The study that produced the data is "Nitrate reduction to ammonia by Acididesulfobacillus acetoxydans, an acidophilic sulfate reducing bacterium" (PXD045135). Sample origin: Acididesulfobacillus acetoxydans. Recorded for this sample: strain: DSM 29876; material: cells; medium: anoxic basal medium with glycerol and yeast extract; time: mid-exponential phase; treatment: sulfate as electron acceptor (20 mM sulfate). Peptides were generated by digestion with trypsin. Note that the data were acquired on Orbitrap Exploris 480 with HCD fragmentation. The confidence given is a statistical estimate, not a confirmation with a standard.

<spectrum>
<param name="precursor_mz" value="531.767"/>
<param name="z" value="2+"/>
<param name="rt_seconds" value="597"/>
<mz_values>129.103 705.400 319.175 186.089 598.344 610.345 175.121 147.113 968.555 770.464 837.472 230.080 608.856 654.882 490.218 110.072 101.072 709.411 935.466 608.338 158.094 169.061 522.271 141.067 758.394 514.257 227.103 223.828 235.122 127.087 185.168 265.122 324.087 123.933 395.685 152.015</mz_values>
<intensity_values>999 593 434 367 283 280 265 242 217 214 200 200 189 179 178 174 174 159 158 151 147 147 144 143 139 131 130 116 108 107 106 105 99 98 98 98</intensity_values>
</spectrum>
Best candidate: NDQPLYNAK
Confidence in the match: 98%
Other possibilities: nothing close
PTMs: none
Chemical formula: C46H71N13O16
Monoisotopic mass: 1061.5142 Da
Matched intensity: 31%
Bonds covered: 4 of 8
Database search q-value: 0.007
Protein match: Bacterial capsule synthesis protein PGA_cap YfkN (DEACI_0585, A0A8S0WNU7)
Protein's organism: Acididesulfobacillus acetoxydans
Neutral mass: 1061.519 Da
Residues whose order the peaks leave open: N1-D2, L5-A8
Identified fragments: y1 = 147.113, y5 = 608.338, y6 = 705.400, b2 = 230.080, y1-H2O = 129.103, imm. Q = 101.072